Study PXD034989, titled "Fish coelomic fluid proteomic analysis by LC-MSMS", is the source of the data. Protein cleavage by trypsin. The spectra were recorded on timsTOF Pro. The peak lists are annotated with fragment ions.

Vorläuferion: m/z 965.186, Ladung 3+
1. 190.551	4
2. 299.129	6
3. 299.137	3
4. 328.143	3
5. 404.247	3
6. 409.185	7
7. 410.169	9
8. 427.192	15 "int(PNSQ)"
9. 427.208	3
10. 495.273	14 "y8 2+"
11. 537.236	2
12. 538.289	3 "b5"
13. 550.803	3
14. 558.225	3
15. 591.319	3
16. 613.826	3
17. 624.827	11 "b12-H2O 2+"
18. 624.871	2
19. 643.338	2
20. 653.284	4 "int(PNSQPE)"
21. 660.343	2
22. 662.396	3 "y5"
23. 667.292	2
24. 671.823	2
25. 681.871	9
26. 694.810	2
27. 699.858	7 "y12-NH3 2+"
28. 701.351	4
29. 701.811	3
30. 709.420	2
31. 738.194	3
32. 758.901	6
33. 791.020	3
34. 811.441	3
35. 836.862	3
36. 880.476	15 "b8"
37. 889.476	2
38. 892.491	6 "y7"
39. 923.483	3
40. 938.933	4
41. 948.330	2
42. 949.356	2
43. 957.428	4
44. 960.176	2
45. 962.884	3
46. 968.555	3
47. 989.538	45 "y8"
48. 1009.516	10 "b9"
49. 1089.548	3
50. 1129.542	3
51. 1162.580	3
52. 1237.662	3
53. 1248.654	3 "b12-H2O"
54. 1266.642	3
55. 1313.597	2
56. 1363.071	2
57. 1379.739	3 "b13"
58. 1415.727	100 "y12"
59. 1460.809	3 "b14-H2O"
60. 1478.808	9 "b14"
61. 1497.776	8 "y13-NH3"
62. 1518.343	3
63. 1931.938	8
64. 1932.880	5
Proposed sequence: (-17.03)-QVVEVDKVELGSLVPNSQPETFINIR, probability 0.90
PTMs: cyclisation to pyroglutamate on the N-terminus
Chemical formula: C129H209N33O42
Theoretical neutral mass: 2892.5233 Da
Share of listed intensity explained: 61%
Observed mass: 2892.536 Da
Residues whose order the peaks leave open: Q1-V5, D6-V8, L10-L13, P15-Q18, E20-T21, F22-R26